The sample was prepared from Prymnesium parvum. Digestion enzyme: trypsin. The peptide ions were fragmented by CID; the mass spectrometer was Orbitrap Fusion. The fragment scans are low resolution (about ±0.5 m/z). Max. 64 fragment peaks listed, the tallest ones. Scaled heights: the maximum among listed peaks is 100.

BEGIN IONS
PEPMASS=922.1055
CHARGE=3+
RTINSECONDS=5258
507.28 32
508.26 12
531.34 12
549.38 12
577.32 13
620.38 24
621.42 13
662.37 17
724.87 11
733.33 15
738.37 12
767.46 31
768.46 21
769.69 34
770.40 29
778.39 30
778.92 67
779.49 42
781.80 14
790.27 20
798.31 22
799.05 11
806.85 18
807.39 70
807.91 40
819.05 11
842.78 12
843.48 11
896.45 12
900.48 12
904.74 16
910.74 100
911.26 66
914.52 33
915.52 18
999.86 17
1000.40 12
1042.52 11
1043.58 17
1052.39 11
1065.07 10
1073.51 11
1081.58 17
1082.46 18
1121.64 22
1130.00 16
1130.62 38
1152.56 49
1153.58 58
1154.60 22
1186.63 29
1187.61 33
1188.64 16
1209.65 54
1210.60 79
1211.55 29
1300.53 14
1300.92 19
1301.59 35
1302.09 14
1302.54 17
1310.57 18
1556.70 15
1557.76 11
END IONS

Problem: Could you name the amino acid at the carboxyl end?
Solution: Lysine (K)

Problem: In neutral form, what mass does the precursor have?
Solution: (m/z − 1.00728) × 3 = 2763.295 Da.

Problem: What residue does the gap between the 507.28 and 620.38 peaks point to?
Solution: With a residue mass of 113.08, leucine or isoleucine (L/I) matches the gap of 113.10.

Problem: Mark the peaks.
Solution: {"y(4)": 507.28, "y(5)": 620.38, "y(6)": 767.46, "y(7)": 914.52, "y(8)": 1042.52, "y(10)": 1186.63, "y(14)²⁺": 778.39, "y(15)²⁺": 807.39, "y(16)²⁺": 842.78, "y(20)²⁺": 1052.39, "b(6)": 549.38, "b(7)": 662.37, "b(9)": 896.45, "b(11)": 1081.58, "b(12)": 1152.56, "b(6)-H2O": 531.34, "b(13) or b(24)²⁺": 1209.65, "y(11) or b(26)-H2O²⁺": 1300.53, "y(4)+i": 508.26, "y(5)+i": 621.42, "y(7)+i": 915.52}

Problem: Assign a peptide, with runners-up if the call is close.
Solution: HTGPGVLSM[Oxidation]ANAGPGTNGSQFFLC[Carbamidomethyl]TVK, 0.99

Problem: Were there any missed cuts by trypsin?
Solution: None were missed.